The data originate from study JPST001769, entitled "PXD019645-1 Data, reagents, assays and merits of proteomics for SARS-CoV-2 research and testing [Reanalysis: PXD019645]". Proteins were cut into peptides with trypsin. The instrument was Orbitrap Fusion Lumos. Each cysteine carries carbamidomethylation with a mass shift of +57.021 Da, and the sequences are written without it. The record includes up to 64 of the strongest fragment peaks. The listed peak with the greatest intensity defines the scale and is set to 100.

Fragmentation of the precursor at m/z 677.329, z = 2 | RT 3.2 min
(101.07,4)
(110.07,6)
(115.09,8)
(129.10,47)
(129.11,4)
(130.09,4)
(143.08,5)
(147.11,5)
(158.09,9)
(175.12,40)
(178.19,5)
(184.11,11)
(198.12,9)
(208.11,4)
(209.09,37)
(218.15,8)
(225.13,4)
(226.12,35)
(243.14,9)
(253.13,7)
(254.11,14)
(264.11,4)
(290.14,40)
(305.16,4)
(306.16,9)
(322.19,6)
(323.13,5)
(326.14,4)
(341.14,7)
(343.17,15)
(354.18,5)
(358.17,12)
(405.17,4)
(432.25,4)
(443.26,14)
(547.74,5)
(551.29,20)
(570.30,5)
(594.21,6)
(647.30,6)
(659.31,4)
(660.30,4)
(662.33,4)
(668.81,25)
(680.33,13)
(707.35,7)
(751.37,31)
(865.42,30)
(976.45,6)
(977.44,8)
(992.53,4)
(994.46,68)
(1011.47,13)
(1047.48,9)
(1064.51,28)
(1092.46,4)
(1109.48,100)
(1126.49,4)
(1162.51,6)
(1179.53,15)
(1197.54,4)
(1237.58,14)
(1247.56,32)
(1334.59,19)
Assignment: RADVQHLEDDR
Reliability: 99%
Other contenders: n/a
Theoretical neutral mass: 1352.6433 Da
Matched intensity: 47%
Bond coverage: 8 of 10
Neutral mass: 1352.643 Da
Fragment annotation:
(101.07,4) <imm Q>
(110.07,6) <imm H>
(115.09,8) <?>
(129.10,47) <?>
(129.11,4) <a1>
(130.09,4) <?>
(143.08,5) <?>
(147.11,5) <?>
(158.09,9) <y1-17>
(175.12,40) <y1>
(178.19,5) <?>
(184.11,11) <?>
(198.12,9) <?>
(208.11,4) <?>
(209.09,37) <?>
(218.15,8) <?>
(225.13,4) <?>
(226.12,35) <?>
(243.14,9) <?>
(253.13,7) <?>
(254.11,14) <?>
(264.11,4) <?>
(290.14,40) <y2>
(305.16,4) <?>
(306.16,9) <?>
(322.19,6) <?>
(323.13,5) <?>
(326.14,4) <b3-17>
(341.14,7) <?>
(343.17,15) <b3>
(354.18,5) <b6^2+>
(358.17,12) <?>
(405.17,4) <y3>
(432.25,4) <?>
(443.26,14) <?>
(547.74,5) <?>
(551.29,20) <?>
(570.30,5) <b5>
(594.21,6) <?>
(647.30,6) <y5>
(659.31,4) <?>
(660.30,4) <?>
(662.33,4) <?>
(668.81,25) <precursor-17^2+>
(680.33,13) <?>
(707.35,7) <b6>
(751.37,31) <?>
(865.42,30) <?>
(976.45,6) <?>
(977.44,8) <?>
(992.53,4) <?>
(994.46,68) <y8-17>
(1011.47,13) <y8>
(1047.48,9) <b9-17>
(1064.51,28) <b9>
(1092.46,4) <?>
(1109.48,100) <y9-17>
(1126.49,4) <y9>
(1162.51,6) <b10-17>
(1179.53,15) <b10>
(1197.54,4) <y10>
(1237.58,14) <?>
(1247.56,32) <?>
(1334.59,19) <?>